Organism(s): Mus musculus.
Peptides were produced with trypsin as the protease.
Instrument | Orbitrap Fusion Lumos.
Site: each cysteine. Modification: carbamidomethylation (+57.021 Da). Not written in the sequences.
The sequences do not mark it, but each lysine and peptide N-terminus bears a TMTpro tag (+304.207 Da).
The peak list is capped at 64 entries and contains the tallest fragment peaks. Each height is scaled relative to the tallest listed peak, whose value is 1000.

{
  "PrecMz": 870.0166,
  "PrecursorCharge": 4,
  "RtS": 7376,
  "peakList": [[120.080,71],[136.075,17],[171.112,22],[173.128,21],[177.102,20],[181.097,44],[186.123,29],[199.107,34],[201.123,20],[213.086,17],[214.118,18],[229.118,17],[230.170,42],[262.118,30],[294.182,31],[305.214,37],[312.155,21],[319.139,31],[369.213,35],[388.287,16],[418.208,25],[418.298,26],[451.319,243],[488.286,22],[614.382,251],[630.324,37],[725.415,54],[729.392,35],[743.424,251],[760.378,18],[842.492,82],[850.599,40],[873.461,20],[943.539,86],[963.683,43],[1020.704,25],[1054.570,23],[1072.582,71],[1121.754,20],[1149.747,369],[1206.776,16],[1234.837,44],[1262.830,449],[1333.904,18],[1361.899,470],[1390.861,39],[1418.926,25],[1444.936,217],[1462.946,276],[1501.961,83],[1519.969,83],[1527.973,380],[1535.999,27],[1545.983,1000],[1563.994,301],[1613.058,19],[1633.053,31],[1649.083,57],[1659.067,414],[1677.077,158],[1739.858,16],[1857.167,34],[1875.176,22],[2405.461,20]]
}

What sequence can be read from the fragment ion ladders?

At charge 4+, a precursor m/z of 870.0166 gives a neutral mass of 3476.037 Da.

y series, read from the C-terminus, starting from water plus a proton (19.018):
y1 451.319: +432.301 = K(+304.21)
y2 614.382: +163.063 = Y
y3 743.424: +129.042 = E
y4 842.492: +99.068 = V
y5 943.539: +101.047 = T
y6 1072.582: +129.043 = E
Mass difference, last y ion to MH+: 2404.46 = a gap of unknown composition

b ions read from the N-terminal end; the starting point is a proton (1.007):
b1 418.298: +417.291 = L/I with the terminal +304.21
b2 850.599: +432.301 = K(+304.21)
b3 963.683: +113.084 = L/I
b4 1020.704: +57.021 = G
b5 1149.747: +129.043 = E
b6 1262.830: +113.083 = L/I
b7 1361.899: +99.069 = V
b8 1462.946: +101.047 = T
b9 1563.994: +101.048 = T
b10 1677.077: +113.083 = L/I
b12 1875.176: +198.099 = a mass that would fit P + T
b 2405.461: +530.285 = a gap of unknown composition

From these steps alone: LKLGELVTTL(198.099 Da)(530.285 Da)ETVEYK. Each L may be isoleucine.

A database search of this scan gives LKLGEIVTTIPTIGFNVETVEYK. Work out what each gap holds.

Gap 198.099 -> PT (198.100)
Gap 530.285 -> IGFNV (530.285)
Peptide mass: 3476.036 Da (calculated).

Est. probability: 99%
Labelled peaks:
- 451.319: y1
- 614.382: y2
- 743.424: y3
- 842.492: y4
- 943.539: y5
- 1072.582: y6
- 418.298: b1
- 850.599: b2
- 963.683: b3
- 1020.704: b4
- 1149.747: b5
- 1262.830: b6
- 1361.899: b7
- 1462.946: b8
- 1563.994: b9
- 1677.077: b10
- 1875.176: b12
- 2405.461: b17
- 725.415: y3-H2O
- 1054.570: y6-H2O
- 1444.936: b8-H2O
- 1545.983: b9-H2O
- 1659.067: b10-H2O
- 1857.167: b12-H2O
- 1121.754: a5
- 1234.837: a6
- 1333.904: a7
- 1535.999: a9
- 1649.083: a10
- 171.112: int LG
- 173.128: int VT-CO
- 181.097: int PT-H2O
- 186.123: int NV-CO
- 199.107: int PT
- 201.123: int VT
- 214.118: int NV
- 229.118: int VE
- 262.118: int FN
- 319.139: int GFN
- 369.213: int PTIG
- 418.208: int GFNV
- 630.324: int PTIGFN
- 120.080: Imm-F
- 136.075: Imm-Y
- 305.214: intact tag